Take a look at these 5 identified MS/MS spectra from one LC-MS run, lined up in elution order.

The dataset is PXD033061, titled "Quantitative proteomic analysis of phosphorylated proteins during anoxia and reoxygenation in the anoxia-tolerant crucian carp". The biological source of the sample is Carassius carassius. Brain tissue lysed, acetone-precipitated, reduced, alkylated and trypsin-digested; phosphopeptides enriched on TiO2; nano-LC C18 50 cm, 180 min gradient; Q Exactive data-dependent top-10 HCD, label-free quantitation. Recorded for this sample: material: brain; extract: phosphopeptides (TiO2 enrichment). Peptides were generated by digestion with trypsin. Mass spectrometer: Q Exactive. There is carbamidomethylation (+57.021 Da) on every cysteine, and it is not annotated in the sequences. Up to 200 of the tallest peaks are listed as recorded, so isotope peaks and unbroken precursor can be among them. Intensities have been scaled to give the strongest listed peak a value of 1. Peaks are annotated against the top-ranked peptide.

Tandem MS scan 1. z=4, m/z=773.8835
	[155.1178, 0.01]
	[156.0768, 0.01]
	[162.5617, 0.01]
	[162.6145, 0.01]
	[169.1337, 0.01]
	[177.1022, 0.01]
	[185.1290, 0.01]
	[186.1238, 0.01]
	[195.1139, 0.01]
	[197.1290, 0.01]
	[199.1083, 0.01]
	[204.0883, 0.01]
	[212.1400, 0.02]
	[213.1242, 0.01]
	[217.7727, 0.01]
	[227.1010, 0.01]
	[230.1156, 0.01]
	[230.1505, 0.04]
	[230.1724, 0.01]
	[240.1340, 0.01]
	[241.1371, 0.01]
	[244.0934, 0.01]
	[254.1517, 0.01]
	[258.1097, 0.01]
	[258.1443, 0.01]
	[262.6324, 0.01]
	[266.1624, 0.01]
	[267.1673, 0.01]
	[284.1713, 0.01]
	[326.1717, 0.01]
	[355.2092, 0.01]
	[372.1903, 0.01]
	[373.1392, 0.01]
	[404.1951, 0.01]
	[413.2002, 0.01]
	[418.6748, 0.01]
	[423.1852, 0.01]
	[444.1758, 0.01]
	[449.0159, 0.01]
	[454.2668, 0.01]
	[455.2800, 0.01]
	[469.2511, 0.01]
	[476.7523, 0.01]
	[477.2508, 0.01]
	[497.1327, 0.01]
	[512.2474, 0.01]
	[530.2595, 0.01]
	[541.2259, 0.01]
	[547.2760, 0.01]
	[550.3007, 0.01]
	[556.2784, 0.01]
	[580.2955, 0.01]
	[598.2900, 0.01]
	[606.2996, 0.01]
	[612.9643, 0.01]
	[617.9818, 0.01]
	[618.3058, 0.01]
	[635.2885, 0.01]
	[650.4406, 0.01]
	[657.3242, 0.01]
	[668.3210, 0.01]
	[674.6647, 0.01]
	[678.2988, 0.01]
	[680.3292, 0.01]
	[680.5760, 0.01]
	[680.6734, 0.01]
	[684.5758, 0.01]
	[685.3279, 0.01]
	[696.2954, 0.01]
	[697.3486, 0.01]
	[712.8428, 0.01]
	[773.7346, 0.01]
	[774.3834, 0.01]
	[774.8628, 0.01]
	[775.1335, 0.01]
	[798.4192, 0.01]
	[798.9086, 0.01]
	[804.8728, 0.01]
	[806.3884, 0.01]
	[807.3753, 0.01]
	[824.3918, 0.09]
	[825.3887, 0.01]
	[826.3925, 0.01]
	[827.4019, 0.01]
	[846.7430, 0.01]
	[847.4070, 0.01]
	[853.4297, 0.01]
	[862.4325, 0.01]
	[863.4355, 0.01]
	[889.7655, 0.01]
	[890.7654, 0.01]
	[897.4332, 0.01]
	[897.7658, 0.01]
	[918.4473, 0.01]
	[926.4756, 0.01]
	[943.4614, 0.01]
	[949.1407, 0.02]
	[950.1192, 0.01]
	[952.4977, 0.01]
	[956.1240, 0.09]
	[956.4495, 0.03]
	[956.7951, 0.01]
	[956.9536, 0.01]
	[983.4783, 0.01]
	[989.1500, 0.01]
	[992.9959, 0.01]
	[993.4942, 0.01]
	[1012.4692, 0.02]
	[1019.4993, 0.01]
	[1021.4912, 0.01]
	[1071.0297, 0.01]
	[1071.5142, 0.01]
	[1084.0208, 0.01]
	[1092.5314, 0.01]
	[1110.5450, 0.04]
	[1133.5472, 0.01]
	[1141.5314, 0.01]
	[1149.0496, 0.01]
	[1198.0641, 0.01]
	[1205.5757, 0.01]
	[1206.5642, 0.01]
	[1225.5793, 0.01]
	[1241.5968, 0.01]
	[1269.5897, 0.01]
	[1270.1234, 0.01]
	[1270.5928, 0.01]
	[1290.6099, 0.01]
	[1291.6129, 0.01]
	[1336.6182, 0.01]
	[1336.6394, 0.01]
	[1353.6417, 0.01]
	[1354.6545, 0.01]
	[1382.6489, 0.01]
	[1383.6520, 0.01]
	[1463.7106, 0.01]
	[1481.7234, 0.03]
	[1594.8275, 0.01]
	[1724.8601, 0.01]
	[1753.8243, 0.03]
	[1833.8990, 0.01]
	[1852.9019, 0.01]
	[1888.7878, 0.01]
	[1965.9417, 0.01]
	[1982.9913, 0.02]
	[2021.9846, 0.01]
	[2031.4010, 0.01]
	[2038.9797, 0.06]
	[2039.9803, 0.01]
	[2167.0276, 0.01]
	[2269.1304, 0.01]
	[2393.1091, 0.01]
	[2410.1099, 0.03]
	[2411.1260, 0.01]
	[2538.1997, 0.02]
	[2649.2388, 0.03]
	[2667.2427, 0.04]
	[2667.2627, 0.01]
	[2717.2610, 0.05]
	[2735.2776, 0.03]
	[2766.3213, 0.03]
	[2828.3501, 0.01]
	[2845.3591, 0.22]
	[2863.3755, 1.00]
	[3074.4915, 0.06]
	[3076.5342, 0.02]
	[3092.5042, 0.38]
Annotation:
y2 +HK	284.1713
y3 +A	355.2092
y4 +N	469.2511
y5 +E	598.2900
y7 +PE	824.3918
y8 +K	952.4977
y8^2	476.7523
y10 +GT	1110.5450
y11 +D	1225.5793
y12 +Q	1353.6417
y13 +K	1481.7234
y14 +I	1594.8275
y15^2 +E	862.4325
y16^2 +Q	926.4756
y16^3	617.9818
y18^2 +AD	1019.4993
y19 +E	2167.0276
y19^2	1084.0208
y21 +NE	2410.1099
y21^2	1205.5757
y22 +K	2538.1997
y22^2	1269.5897
y22^3	846.7430
y23 +E	2667.2427
y23^3	889.7655
y24 +V	2766.3213
y25 +P	2863.3755
b2 +TK	230.1505
b11	1241.5968
b12^2 +Q	685.3279
b14^2 +EI	806.3884
b17 +KQD	1982.9913
b18^3 +G	680.6734
b19^2 +T	1071.0297
b20 +K	2269.1304
y2-H2O	266.1624
y7-NH3	807.3753
y10-H2O	1092.5314
y10-NH3^2	547.2760
y12-NH3	1336.6182
y12-H2O^2	668.3210
y13-H2O	1463.7106
y15-H2O^2	853.4297
y16-H2O	1833.8990
y21-NH3	2393.1091
y23-H2O	2649.2388
y25-H2O	2845.3591
b2-H2O	212.1400
b2-NH3	213.1242
b17-NH3	1965.9417
b17-NH3^2	983.4783
b18-H2O	2021.9846
prec	3092.5042
int. PV-CO	169.1337
int. PV	197.1290
int. PE-CO	199.1083
int. PE	227.1010
int. QE-CO	230.1156
int. EK-H2O	240.1340
int. NE	244.0934
int. QE	258.1097
int. EK	258.1443
int. PVE	326.1717
int. EKN	372.1903
int. NEEA	444.1758
int. KPVE	454.2668
int. PEENA	541.2259
int. PVEKNE	697.3486
int. EK-H2O M+1	241.1371
y2-H2O M+1	267.1673
y7 M+1	825.3887
y7 M+2	826.3925
y7 M+3	827.4019
y12 M+1	1354.6545
y21 M+1	2411.1260
Best candidate: TKPVEKNEEADQEIKQDGTKPEENAHK
Chance of being right: 0.90

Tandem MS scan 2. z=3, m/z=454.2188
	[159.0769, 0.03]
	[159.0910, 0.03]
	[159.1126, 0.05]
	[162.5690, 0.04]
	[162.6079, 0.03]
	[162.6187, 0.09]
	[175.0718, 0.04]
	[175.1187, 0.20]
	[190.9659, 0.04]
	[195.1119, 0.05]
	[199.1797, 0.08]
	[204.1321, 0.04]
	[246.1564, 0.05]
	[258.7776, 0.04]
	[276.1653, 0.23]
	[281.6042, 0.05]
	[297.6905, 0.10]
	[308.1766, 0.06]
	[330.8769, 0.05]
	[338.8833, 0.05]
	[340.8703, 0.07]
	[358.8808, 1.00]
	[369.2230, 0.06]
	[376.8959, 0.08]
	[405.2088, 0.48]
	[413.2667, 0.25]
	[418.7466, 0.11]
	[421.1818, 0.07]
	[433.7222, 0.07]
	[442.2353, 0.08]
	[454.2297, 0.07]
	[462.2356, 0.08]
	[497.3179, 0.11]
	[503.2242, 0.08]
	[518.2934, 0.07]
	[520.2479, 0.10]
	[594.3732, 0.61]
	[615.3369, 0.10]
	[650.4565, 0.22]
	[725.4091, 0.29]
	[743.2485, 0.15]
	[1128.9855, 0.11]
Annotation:
y4	497.3179
y5 +P	594.3732
y5^2	297.6905
y6 +M	725.4091
y9^2 +NPV	518.2934
b2 +GT	159.0769
Best candidate: GTS[Phospho]NPVMPPPRK
Chance of being right: 0.85

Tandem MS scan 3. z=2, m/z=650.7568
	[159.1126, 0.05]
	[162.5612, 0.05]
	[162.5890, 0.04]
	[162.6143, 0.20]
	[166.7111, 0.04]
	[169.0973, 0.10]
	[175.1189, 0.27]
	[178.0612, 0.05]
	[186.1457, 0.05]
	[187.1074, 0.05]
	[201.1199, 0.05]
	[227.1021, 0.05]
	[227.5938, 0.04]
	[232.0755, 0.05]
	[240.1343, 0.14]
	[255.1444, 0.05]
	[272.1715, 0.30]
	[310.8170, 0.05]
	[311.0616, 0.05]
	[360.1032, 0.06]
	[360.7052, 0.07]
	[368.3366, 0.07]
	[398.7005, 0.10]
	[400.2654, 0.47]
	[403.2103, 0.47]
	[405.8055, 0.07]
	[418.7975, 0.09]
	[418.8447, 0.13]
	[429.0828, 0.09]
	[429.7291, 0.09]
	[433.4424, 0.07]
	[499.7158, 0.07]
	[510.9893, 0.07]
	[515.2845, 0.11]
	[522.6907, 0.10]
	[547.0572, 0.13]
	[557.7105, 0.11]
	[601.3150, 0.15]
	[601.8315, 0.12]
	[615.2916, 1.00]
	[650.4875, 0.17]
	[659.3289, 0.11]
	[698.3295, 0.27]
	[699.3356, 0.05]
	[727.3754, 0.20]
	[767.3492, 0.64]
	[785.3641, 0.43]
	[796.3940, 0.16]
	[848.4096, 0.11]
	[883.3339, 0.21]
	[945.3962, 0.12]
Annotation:
y1 +R	175.1189
y2 +P	272.1715
y3 +M	403.2103
y5 +PD	615.2916
y7 +ST[Phospho]	883.3339
y9^2 +AC	557.7105
b2 +VS	187.1074
y2-NH3	255.1444
y6-H3PO4	698.3295
y7-H3PO4	785.3641
y8-H3PO4	945.3962
b2-H2O	169.0973
b3-H2O	240.1343
a2	159.1126
int. AC	232.0755
int. CST[Phospho]	429.0828
y6-H3PO4 M+1	699.3356
Best candidate: VSACST[Phospho]PDMPR
Chance of being right: 0.98

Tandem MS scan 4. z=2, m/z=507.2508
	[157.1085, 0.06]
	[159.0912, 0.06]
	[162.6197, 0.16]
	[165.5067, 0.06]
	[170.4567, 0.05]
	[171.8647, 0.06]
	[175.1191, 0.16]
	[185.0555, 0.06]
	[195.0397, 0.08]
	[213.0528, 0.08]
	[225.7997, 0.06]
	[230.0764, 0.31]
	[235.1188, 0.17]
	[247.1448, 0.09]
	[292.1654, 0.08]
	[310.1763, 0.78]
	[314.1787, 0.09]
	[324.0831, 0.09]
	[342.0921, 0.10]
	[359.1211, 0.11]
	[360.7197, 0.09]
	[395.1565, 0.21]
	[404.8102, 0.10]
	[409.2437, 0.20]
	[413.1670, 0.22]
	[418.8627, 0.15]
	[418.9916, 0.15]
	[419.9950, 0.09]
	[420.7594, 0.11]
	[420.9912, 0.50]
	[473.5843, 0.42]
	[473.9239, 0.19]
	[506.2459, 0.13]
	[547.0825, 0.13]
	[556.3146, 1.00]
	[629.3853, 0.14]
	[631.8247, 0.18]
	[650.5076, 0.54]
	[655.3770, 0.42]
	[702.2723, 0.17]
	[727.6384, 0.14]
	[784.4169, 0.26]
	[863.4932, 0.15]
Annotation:
y2 +YK	310.1763
y3 +V	409.2437
y4 +F	556.3146
y5 +V	655.3770
y6 +E	784.4169
b2 +DN	230.0764
b3 +E	359.1211
y2-H2O	292.1654
b2-NH3	213.0528
b3-NH3	342.0921
Best candidate: DNEVFVYK
Chance of being right: 0.99

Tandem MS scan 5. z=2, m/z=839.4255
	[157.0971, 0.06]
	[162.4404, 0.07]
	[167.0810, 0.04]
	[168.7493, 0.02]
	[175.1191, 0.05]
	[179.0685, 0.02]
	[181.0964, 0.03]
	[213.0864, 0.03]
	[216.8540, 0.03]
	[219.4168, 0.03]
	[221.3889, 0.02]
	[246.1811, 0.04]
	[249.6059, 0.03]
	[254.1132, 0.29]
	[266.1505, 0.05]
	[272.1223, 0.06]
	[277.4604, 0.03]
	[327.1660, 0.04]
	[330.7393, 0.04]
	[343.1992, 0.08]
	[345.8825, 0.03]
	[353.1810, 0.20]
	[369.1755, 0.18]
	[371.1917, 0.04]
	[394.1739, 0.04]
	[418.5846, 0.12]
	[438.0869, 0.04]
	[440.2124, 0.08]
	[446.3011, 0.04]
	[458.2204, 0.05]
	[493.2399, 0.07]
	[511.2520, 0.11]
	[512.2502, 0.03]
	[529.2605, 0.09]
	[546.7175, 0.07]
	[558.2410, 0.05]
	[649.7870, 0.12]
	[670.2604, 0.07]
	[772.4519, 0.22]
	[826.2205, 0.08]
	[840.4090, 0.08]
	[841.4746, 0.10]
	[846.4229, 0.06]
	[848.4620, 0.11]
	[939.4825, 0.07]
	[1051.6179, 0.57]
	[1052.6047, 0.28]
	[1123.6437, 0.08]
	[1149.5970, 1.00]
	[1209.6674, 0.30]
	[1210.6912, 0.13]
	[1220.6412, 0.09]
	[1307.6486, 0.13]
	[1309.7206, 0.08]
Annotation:
y2 +VK	246.1811
y4 +SL	446.3011
y7 +PTQ	772.4519
y10 +PIS[Phospho]	1149.5970
y11 +A	1220.6412
y12 +S	1307.6486
b3 +SPS	272.1223
b4 +V	371.1917
b5 +S	458.2204
b6 +A	529.2605
y8-H3PO4	841.4746
y10-H3PO4	1051.6179
y12-H3PO4	1209.6674
b2-H2O	167.0810
b3-H2O	254.1132
b4-H2O	353.1810
b5-H2O	440.2124
b6-H2O	511.2520
a2	157.0971
a4	343.1992
int. PTQ	327.1660
b6-H2O M+1	512.2502
Best candidate: SPSVSAPIS[Phospho]PTQSLVK
Chance of being right: 0.99